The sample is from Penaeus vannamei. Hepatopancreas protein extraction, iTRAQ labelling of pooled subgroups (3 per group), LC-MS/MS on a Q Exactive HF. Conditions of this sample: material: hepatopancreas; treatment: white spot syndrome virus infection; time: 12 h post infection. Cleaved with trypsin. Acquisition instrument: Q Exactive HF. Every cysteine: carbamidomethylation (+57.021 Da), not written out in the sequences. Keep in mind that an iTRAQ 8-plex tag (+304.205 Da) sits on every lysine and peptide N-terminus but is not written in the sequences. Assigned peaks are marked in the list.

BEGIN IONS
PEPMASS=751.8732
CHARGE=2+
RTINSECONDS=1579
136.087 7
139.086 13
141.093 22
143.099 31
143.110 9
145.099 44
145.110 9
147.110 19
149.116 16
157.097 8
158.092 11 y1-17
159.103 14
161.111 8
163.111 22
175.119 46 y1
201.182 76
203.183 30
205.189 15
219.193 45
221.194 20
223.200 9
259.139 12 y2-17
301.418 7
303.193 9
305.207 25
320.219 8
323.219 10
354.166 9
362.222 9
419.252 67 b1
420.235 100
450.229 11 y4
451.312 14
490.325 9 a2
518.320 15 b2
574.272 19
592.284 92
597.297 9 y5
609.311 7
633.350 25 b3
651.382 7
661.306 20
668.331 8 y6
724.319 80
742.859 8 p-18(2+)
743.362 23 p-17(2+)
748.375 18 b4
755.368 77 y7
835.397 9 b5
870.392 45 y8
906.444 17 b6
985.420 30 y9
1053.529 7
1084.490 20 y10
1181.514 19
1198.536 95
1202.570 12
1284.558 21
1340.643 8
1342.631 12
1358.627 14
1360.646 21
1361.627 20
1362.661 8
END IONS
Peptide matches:
1) NVDDSAFSSTR (confident)
Formula: C55[13C]7H99N18[15N]O24
Calculated mass: 1501.7316 Da
Bond coverage: 8 of 10
Protein's organism: Penaeus vannamei
Residues whose order the peaks leave open: S8-T10